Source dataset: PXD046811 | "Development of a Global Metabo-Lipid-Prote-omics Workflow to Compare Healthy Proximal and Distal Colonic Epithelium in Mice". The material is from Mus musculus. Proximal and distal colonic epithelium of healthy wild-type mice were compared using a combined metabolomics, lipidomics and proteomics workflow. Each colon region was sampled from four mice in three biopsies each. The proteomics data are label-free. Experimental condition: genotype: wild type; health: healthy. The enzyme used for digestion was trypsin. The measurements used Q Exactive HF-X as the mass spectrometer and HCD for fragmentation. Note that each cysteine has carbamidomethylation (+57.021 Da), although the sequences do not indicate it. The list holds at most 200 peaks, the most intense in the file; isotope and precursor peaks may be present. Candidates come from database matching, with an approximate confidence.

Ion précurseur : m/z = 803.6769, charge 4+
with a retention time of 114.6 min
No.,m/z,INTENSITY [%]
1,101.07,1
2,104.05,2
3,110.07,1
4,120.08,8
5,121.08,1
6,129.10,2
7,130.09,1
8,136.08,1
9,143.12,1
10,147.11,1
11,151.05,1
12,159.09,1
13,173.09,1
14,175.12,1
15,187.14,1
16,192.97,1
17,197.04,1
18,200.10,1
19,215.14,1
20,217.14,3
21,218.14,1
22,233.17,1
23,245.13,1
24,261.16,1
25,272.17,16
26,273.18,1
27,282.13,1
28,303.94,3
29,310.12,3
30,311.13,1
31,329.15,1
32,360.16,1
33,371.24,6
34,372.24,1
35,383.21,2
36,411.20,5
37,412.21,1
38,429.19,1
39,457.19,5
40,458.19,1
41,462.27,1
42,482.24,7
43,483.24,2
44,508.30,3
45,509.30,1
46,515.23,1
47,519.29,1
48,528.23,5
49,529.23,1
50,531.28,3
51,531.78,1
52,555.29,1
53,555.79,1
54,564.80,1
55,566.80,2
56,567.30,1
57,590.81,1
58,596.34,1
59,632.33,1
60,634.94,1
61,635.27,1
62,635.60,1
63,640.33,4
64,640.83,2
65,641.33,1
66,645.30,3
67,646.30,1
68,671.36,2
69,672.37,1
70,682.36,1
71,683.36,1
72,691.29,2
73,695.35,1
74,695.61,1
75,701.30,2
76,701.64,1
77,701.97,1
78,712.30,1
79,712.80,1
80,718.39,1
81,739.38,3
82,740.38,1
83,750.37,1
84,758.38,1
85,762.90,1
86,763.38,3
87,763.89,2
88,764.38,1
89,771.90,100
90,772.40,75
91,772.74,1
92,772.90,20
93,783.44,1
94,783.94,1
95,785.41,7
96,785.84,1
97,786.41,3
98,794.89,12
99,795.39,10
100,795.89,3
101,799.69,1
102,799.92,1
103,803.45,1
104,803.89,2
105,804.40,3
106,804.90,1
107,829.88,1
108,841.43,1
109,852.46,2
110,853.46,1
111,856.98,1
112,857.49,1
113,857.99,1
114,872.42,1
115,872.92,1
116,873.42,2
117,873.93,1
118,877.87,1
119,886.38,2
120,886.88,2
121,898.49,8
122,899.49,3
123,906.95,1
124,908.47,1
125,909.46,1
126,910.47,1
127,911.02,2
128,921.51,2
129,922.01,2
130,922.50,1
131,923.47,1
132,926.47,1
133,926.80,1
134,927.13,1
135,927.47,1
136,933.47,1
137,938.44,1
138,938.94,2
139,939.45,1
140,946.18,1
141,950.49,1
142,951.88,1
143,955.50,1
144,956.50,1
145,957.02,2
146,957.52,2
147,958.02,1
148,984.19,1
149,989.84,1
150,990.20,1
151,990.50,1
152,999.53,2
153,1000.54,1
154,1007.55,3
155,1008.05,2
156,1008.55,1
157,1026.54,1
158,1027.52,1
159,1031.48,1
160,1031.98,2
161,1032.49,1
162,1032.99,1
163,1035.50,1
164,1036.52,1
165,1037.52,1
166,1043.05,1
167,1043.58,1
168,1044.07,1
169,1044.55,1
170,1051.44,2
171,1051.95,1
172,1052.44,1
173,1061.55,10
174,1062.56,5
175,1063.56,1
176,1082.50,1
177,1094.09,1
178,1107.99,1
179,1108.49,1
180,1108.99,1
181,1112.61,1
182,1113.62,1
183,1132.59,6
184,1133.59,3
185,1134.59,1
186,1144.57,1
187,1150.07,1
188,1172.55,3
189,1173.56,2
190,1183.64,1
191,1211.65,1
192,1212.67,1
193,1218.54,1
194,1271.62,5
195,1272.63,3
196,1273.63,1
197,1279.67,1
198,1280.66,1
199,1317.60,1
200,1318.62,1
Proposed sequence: MIDPVKEAAATATAEFLQLHLESVEELKK, 60%
Neutral mass: 3210.678 Da
Labelled peaks: 147.11 (y1), 1211.65 (y10), 856.98 (y14++), 921.51 (y15++), 957.02 (y16++), 1007.55 (y17++), 245.13 (b2), 360.16 (b3), 955.50 (b9), 1026.54 (b10), 750.37 (b15++), 129.10 (y1-H2O), 130.09 (y1-NH3), 718.39 (y12-NH3++), 555.29 (b11-H2O++), 590.81 (b12-H2O++), 217.14 (a2), 101.07 (Imm-Q), 104.05 (Imm-M), 110.07 (Imm-H), 120.08 (Imm-F), 121.08 (Imm-F M+1), 218.14 (a2 M+1), 555.79 (b11-H2O++ M+1), 857.49 (y14++ M+1), 857.99 (y14++ M+2), 922.01 (y15++ M+1), 922.50 (y15++ M+2), 956.50 (b9 M+1), 957.52 (y16++ M+1), 958.02 (y16++ M+2), 1008.05 (y17++ M+1), 1008.55 (y17++ M+2)